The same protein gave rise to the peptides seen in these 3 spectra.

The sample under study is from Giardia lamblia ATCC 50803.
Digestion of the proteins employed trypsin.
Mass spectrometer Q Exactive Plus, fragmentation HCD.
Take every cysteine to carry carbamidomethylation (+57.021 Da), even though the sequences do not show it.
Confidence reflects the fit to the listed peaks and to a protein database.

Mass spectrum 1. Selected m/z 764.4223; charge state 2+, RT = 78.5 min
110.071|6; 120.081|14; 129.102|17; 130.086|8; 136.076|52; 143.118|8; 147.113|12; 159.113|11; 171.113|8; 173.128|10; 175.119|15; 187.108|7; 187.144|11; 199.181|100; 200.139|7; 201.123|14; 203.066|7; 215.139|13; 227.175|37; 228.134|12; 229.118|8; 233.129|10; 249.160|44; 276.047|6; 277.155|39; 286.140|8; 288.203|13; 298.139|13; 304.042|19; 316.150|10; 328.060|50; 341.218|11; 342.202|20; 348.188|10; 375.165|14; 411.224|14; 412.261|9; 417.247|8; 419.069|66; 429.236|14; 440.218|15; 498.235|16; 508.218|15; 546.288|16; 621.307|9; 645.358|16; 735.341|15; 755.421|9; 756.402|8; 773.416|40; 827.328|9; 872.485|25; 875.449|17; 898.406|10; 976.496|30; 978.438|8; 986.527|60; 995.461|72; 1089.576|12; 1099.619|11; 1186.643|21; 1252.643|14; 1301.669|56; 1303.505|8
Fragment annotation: 175.119 y(1), 288.203 y(2), 417.247 y(3), 546.288 y(4), 645.358 y(5), 773.416 y(6), 872.485 y(7), 986.527 y(8), 1099.619 y(9), 1186.643 y(10), 1301.669 y(11), 227.175 b(2), 342.202 b(3), 429.236 b(4), 411.224 b(4)-H2O, 199.181 a(2), 298.139 internal IDS-H2O, 316.150 internal IDS
Proposed sequence: LIDSLNVQVEELR (99%)

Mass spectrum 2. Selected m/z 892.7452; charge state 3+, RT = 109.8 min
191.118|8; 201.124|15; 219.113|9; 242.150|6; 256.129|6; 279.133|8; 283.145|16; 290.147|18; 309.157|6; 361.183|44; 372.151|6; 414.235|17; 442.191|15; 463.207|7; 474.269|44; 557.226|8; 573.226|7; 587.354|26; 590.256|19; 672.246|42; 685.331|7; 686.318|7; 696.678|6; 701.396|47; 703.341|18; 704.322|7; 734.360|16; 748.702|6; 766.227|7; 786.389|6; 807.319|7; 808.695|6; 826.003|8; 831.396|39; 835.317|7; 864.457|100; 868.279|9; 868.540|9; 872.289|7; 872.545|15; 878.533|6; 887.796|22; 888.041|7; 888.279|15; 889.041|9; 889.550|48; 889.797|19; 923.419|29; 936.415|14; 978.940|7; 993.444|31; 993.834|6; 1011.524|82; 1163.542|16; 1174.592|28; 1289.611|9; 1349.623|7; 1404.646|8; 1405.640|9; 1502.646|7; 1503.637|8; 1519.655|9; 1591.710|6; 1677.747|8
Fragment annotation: 361.183 y(3), 474.269 y(4), 587.354 y(5), 701.396 y(6), 864.457 y(7), 1011.524 y(8), 1174.592 y(9), 1289.611 y(10), 1404.646 y(11), 1519.655 y(12), 1677.747 y(14), 923.419 y(16)++, 219.113 b(2), 290.147 b(3), 590.256 b(6), 703.341 b(7), 831.396 b(8), 1502.646 b(15), 978.940 y(17)-NH3++, 573.226 b(6)-NH3, 685.331 b(7)-H2O, 686.318 b(7)-NH3, 191.118 a(2), 242.150 internal QL, 256.129 internal PAS, 372.151 internal ADGQ, 442.191 internal PASAD, 1405.640 y(11) 13C, 1503.637 b(15) 13C
Proposed sequence: AFADGQLQPASADDDYFYNLLADR (99%)

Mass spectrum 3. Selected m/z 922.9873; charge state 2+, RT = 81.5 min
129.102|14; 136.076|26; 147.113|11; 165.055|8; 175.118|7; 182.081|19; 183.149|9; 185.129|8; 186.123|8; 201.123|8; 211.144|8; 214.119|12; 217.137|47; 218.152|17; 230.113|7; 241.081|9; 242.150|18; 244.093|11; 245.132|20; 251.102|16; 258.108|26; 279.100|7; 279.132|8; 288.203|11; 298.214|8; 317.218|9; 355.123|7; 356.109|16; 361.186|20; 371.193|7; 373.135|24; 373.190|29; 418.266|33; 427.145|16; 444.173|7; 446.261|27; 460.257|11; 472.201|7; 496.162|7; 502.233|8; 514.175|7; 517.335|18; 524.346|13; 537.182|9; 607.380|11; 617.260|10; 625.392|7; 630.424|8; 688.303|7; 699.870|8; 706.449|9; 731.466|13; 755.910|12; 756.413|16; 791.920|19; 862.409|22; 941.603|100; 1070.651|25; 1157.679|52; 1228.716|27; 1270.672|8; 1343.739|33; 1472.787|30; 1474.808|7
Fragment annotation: 147.113 y(1), 218.152 y(2), 317.218 y(3), 418.266 y(4), 517.335 y(5), 630.424 y(6), 731.466 y(7), 941.603 y(9), 1070.651 y(10), 1157.679 y(11), 1228.716 y(12), 1343.739 y(13), 1472.787 y(14), 245.132 b(2), 373.190 b(3), 502.233 b(4), 617.260 b(5), 688.303 b(6), 129.102 y(1)-H2O, 201.123 y(2)-NH3, 791.920 y(15)-H2O++, 217.137 a(2), 183.149 internal PL-CO, 211.144 internal PL, 230.113 internal QE-CO, 242.150 internal LQ, 258.108 internal QE, 355.123 internal QED-H2O, 371.193 internal LQE, 373.135 internal QED, 444.173 internal QEDA, 524.346 internal PLTLV, 625.392 internal PLTLVT
Proposed sequence: MLQEDASEPLTLVTVAK (99%)

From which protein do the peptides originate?
Coiled-coil protein (GL50803_0015591, A0A644F565, Giardia intestinalis).